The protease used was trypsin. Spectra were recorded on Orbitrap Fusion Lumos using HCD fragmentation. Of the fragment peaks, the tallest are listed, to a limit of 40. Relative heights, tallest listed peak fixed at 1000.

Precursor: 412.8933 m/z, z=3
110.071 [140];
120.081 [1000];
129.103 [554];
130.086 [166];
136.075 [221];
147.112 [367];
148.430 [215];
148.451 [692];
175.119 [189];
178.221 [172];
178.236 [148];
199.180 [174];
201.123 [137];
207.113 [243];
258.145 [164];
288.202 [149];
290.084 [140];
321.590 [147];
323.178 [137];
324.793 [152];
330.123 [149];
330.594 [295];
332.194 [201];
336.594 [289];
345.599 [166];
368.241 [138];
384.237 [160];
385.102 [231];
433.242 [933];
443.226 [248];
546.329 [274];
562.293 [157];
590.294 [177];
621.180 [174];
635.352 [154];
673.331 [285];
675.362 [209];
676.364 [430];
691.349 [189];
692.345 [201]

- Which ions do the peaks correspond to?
  y1 = 147.112; y3 = 332.194; y4 = 433.242; y5 = 546.329; b4 = 443.226; b5 = 590.294; b6 = 691.349; y1-H2O = 129.103; y1-NH3 = 130.086; y2-NH3 = 258.145; b6-H2O = 673.331; immonium F = 120.081

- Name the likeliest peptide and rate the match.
  KGQEFTITGQK (prob. 99%)

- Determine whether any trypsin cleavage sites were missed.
  1 (after K1).

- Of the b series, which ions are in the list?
  b4, b5 and b6.

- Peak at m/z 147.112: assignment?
  At m/z 147.112: y1, corresponding to the last residue (K), charge 1+.

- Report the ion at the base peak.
  m/z 120.081 is assigned as immonium F, that is, the immonium ion of phenylalanine.